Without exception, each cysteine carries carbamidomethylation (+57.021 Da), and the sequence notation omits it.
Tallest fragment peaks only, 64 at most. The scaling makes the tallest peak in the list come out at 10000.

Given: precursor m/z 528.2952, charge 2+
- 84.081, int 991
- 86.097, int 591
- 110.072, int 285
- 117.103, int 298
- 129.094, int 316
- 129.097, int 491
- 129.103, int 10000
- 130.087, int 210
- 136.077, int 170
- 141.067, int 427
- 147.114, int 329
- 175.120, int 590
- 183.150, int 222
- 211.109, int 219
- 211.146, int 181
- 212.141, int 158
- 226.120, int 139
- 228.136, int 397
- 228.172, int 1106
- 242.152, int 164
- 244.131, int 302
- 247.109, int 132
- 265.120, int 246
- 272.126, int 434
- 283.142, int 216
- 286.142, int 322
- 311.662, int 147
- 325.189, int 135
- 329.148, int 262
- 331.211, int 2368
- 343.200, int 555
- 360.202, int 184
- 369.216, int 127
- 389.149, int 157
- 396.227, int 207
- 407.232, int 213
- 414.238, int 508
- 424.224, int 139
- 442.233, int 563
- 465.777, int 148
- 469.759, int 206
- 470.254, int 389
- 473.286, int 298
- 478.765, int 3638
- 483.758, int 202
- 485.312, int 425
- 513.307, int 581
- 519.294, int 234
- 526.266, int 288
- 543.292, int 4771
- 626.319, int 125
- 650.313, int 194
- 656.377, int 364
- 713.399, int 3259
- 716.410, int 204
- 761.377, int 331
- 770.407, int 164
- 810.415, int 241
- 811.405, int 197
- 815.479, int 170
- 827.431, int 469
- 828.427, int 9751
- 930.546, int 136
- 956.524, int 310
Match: VKDGLPDGVR [0.99]
Molecular formula: C45H78N14O15
Theoretical neutral mass: 1054.5771 Da
Backbone bonds with an ion: 7 of 9
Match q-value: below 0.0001
Neutral mass: 1054.576 Da
Peaks accounted for:
mz,ion
175.120,y1
331.211,y3
543.292,y5
656.377,y6
713.399,y7
828.427,y8
956.524,y9
478.765,y9++
228.172,b2
343.200,b3
513.307,b5
526.266,y5-NH3
810.415,y8-H2O
811.405,y8-NH3
469.759,y9-H2O++
470.254,y9-NH3++
211.146,b2-NH3
325.189,b3-H2O
485.312,a5
519.294,precursor-H2O++
244.131,KD internal
272.126,DGV internal
286.142,DGL internal
414.238,KDGL internal
84.081,K-NH3 immonium
86.097,L/I immonium

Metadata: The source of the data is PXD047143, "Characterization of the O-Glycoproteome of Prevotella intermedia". The sample is from Prevotella intermedia ATCC 25611 = DSM 20706. Recorded for this sample: strain: ATCC 25611. Proteolytic enzyme: trypsin. The instrument was Orbitrap Fusion Lumos.